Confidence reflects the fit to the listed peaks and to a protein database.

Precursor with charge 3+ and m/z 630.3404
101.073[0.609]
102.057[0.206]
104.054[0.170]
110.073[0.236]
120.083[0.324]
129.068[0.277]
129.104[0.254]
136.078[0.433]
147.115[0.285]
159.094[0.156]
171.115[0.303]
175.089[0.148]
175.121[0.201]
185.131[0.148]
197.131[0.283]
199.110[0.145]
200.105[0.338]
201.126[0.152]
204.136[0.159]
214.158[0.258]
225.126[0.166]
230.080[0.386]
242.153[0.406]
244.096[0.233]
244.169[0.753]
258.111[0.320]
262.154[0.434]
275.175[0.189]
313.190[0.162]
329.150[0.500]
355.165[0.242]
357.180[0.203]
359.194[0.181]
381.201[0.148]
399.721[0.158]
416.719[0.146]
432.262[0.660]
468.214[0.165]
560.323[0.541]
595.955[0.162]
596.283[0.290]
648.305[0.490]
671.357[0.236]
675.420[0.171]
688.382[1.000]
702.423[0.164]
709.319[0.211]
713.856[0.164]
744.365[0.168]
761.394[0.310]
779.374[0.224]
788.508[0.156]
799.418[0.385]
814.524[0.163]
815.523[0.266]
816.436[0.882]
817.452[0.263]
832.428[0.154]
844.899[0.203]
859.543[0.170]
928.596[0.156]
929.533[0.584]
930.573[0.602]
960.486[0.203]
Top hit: QIDQYLAQLQQQGISR (0.99)
Error: +10.1 ppm | Matched intensity: 53% | Bond coverage: 12 of 15 | Measured neutral mass: 1887.999 Da
Identified fragments:
101.073[0.609] [a1]
102.057[0.206] [?]
104.054[0.170] [?]
110.073[0.236] [?]
120.083[0.324] [?]
129.068[0.277] [?]
129.104[0.254] [?]
136.078[0.433] [imm(Y)]
147.115[0.285] [?]
159.094[0.156] [?]
171.115[0.303] [internal GI]
175.089[0.148] [?]
175.121[0.201] [y1]
185.131[0.148] [internal LA]
197.131[0.283] [?]
199.110[0.145] [?]
200.105[0.338] [internal AQ]
201.126[0.152] [internal IS]
204.136[0.159] [?]
214.158[0.258] [a2]
225.126[0.166] [b2-NH3]
230.080[0.386] [?]
242.153[0.406] [b2]
244.096[0.233] [internal DQ]
244.169[0.753] [?]
258.111[0.320] [?]
262.154[0.434] [y2]
275.175[0.189] [?]
313.190[0.162] [internal LAQ]
329.150[0.500] [?]
355.165[0.242] [?]
357.180[0.203] [b3]
359.194[0.181] [?]
381.201[0.148] [?]
399.721[0.158] [y7-H2O++]
416.719[0.146] [?]
432.262[0.660] [y4]
468.214[0.165] [b4-NH3]
560.323[0.541] [y5]
595.955[0.162] [?]
596.283[0.290] [?]
648.305[0.490] [b5]
671.357[0.236] [y6-NH3]
675.420[0.171] [?]
688.382[1.000] [y6]
702.423[0.164] [?]
709.319[0.211] [?]
713.856[0.164] [?]
744.365[0.168] [b6-NH3]
761.394[0.310] [b6]
779.374[0.224] [?]
788.508[0.156] [?]
799.418[0.385] [y7-NH3]
814.524[0.163] [?]
815.523[0.266] [?]
816.436[0.882] [y7]
817.452[0.263] [?]
832.428[0.154] [b7]
844.899[0.203] [?]
859.543[0.170] [?]
928.596[0.156] [?]
929.533[0.584] [y8]
930.573[0.602] [?]
960.486[0.203] [b8]

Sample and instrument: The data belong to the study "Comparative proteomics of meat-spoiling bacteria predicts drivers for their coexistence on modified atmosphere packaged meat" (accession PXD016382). The proteins were cleaved with trypsin. These are HCD spectra acquired on Q Exactive HF-X.